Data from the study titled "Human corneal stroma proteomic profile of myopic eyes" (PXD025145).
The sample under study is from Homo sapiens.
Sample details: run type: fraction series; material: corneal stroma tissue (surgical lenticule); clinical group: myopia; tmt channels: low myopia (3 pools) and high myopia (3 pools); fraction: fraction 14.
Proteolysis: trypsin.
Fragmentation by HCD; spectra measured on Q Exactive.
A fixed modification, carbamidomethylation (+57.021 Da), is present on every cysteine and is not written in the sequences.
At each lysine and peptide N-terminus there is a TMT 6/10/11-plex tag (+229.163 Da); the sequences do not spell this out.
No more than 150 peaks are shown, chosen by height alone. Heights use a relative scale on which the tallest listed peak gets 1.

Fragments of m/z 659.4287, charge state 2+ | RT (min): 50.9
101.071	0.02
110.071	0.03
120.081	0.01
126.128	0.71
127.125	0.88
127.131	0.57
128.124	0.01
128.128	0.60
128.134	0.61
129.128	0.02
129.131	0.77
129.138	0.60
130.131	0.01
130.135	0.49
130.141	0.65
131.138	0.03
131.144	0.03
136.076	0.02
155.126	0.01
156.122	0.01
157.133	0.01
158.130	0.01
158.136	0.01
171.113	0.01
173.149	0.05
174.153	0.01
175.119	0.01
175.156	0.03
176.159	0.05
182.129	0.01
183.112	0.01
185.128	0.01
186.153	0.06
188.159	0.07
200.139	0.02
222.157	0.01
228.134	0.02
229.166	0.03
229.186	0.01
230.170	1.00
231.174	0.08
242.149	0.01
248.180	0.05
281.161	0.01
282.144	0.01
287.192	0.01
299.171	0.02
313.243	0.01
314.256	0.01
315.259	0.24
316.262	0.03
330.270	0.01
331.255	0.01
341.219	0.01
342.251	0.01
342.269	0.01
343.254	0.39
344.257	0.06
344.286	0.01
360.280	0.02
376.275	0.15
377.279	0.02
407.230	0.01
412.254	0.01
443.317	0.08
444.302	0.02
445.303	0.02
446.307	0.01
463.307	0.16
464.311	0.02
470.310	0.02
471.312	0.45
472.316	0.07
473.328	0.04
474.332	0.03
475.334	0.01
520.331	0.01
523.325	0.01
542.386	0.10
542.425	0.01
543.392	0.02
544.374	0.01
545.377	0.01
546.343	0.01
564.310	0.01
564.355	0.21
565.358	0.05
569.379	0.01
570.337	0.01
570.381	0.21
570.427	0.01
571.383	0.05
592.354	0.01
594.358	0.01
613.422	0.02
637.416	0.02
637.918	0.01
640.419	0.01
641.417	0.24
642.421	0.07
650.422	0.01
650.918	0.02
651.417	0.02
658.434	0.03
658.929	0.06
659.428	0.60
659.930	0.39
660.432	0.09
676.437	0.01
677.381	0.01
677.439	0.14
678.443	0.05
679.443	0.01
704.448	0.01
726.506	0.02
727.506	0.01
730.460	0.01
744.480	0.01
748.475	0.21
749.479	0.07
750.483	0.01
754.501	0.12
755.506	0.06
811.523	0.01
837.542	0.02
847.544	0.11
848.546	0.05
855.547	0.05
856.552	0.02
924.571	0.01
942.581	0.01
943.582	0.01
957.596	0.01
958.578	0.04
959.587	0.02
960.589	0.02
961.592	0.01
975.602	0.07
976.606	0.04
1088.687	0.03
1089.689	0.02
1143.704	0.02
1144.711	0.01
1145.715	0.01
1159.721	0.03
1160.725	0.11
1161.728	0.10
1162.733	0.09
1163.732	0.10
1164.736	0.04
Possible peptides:
1. LQVALTSK [99%]
Modified residues: only the fixed ones
Chemical formula: C54[13C]8H110N12[15N]2O16
Monoisotopic mass: 1316.8433 Da
Intensity explained: 89%
Protein's organism: Homo sapiens
Termini: one end was not made by the enzyme
Assignments: 101.071 (Imm-Q); 126.128 (reporter); 127.125 (reporter); 127.131 (reporter); 128.124 (reporter); 128.128 (reporter); 128.134 (reporter); 129.128 (reporter); 129.131 (reporter); 129.138 (reporter); 130.131 (reporter); 130.135 (reporter); 130.141 (reporter); 131.138 (reporter); 131.144 (reporter); 157.133 (internal-AL-CO); 171.113 (internal-VA); 185.128 (internal-AL); 200.139 (internal-QV-CO); 228.134 (internal-QV); 230.170 (tag ion); 231.174 (tag ion 13C); 299.171 (internal-QVA); 315.259 (a1); 316.262 (a1 13C); 343.254 (b1); 344.257 (b1 13C); 376.275 (y1); 377.279 (y1 13C); 412.254 (internal-QVAL); 443.317 (a2); 463.307 (y2); 464.311 (y2 13C); 471.312 (b2); 472.316 (b2 13C); 542.386 (a3); 543.392 (a3 13C); 546.343 (y3-H2O); 564.355 (y3); 565.358 (y3 13C); 570.381 (b3); 571.383 (b3 13C); 613.422 (a4); 641.417 (b4); 642.421 (b4 13C); 650.422 (precursor-H2O++); 650.918 (precursor-NH3++); 651.417 (precursor-NH3++ 13C); 659.428 (precursor++); 659.930 (precursor++ 13C); 660.432 (precursor++ 13C2); 677.439 (y4); 678.443 (y4 13C); 679.443 (y4 13C2); 726.506 (a5); 727.506 (a5 13C); 730.460 (y5-H2O); 748.475 (y5); 749.479 (y5 13C); 750.483 (y5 13C2); 754.501 (b5); 755.506 (b5 13C); 837.542 (b6-H2O); 847.544 (y6); 848.546 (y6 13C); 855.547 (b6); 856.552 (b6 13C); 924.571 (b7-H2O); 942.581 (b7); 943.582 (b7 13C); 957.596 (y7-H2O); 958.578 (y7-NH3); 959.587 (y7-NH3 13C); 960.589 (y7-NH3 13C2); 961.592 (y7-NH3 13C3); 975.602 (y7); 976.606 (y7 13C)